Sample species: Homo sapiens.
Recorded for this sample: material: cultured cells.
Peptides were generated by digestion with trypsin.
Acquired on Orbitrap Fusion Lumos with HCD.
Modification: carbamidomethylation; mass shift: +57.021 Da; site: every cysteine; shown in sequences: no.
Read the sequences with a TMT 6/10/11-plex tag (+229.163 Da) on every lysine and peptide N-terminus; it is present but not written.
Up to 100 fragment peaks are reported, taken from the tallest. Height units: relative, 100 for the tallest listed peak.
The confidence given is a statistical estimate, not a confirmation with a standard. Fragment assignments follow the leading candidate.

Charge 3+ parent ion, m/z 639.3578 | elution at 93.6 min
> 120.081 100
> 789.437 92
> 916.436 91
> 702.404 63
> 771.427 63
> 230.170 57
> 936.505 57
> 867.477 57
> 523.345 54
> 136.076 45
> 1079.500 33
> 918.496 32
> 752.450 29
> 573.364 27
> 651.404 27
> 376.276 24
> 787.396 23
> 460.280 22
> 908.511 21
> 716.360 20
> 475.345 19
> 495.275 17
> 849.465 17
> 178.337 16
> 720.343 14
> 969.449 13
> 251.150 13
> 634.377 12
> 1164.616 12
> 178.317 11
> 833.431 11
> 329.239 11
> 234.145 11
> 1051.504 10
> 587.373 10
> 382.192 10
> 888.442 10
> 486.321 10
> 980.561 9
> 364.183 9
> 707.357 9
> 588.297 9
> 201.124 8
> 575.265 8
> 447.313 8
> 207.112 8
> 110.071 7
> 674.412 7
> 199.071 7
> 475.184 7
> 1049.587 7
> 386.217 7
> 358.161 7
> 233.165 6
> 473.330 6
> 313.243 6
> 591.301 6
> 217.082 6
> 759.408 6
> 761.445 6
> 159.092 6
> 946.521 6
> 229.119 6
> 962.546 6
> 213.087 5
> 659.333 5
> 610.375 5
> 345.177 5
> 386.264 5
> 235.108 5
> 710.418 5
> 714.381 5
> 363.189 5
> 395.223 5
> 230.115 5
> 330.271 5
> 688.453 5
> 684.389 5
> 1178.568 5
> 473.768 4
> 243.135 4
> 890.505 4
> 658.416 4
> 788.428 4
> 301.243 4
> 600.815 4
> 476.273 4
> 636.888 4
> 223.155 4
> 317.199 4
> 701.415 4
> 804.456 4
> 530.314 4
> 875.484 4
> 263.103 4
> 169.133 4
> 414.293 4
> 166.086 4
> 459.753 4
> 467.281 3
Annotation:
  166.086 y1 +F
  523.345 y2 +K
  651.404 y3 +Q
  752.450 y4 +T
  867.477 y5 +D
  980.561 y6 +I
  329.239 b1 +V
  460.280 b2 +M
  573.364 b3 +L
  702.404 b4 +E
  789.437 b5 +S
  936.505 b6 +F
  1049.587 b7 +I
  1164.616 b8 +D
  634.377 y3-NH3
  849.465 y5-H2O
  962.546 y6-H2O
  684.389 b4-H2O
  771.427 b5-H2O
  918.496 b6-H2O
  301.243 a1
  674.412 a4
  761.445 a5
  908.511 a6
  199.071 int(ES-H2O)
  201.124 int(ID-CO)
  207.112 int(SF-CO)
  217.082 int(ES)
  229.119 int(ID)
  230.115 int(TQ)
  235.108 int(SF)
  243.135 int(LE)
  486.321 int(QK)
  587.373 int(TQK)
  120.081 imm F
  230.170 whole tag
Candidate sequences:
* VMLESFIDTQKF - 99%
Formula: C83[13C]8H144N16[15N]2O24S | Monoisotopic mass: 1915.0531 Da | Taxon: Homo sapiens | Order not shown by the fragments: none